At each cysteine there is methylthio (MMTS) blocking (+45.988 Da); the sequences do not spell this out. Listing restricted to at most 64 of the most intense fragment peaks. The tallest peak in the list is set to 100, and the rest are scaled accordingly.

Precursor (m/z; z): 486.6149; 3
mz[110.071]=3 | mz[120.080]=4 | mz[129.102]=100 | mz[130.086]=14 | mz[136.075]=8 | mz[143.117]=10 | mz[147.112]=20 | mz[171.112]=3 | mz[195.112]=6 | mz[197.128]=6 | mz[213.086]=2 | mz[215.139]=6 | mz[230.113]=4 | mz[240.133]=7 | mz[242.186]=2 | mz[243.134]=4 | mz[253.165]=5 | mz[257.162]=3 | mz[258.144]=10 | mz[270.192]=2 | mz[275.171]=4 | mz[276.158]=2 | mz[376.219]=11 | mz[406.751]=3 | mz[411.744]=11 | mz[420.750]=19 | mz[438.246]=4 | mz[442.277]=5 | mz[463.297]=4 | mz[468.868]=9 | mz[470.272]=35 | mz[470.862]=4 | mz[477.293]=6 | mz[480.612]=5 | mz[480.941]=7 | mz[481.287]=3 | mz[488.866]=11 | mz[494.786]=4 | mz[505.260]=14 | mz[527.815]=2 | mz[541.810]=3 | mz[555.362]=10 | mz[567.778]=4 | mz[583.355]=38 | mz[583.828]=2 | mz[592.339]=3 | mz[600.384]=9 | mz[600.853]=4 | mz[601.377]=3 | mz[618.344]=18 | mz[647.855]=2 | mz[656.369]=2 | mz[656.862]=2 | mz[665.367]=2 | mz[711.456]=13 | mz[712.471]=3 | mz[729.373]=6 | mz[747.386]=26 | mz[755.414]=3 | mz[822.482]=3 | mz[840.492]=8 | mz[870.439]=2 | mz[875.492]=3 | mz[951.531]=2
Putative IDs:
- IRAELKEIETQK [near certain]
Modified residues: none; Theoretical neutral mass: 1456.8249 Da; Error: -1.4 ppm; Intensity explained: 78%; Bond coverage: 9 of 11; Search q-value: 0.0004; Protein: LINE-1 retrotransposable element ORF2 protein (O00370); Residues: 343-354; Neutral mass: 1456.823 Da; Stretches of unproven order: I1-R2, A3-E4
Fragment matches: {"147.112": "y1 +K", "275.171": "y2 +Q", "376.219": "y3 +T", "505.260": "y4 +E", "618.344": "y5 +I", "747.386": "y6 +E", "875.492": "y7 +K", "438.246": "y7++", "494.786": "y8++ +L", "270.192": "b2 +IR", "470.272": "b4 +AE", "583.355": "b5 +L", "711.456": "b6 +K", "840.492": "b7 +E", "420.750": "b7++", "477.293": "b8++ +I", "541.810": "b9++ +E", "592.339": "b10++ +T", "656.369": "b11++ +Q", "129.102": "y1-H2O", "130.086": "y1-NH3", "257.162": "y2-H2O", "258.144": "y2-NH3", "729.373": "y6-H2O", "253.165": "b2-NH3", "822.482": "b7-H2O", "411.744": "b7-H2O++", "583.828": "b10-NH3++", "647.855": "b11-NH3++", "442.277": "a4", "555.362": "a5", "480.612": "precursor-H2O+++", "480.941": "precursor-NH3+++", "215.139": "EL-CO internal", "230.113": "TQ internal", "242.186": "LK internal", "243.134": "EL internal"}

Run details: This sample is of Homo sapiens origin. Recorded for this sample: material: purified full-length ORF2p protein; treatment: BS3 cross-linker. The protease used was trypsin. Measured on Orbitrap Exploris 480 (HCD).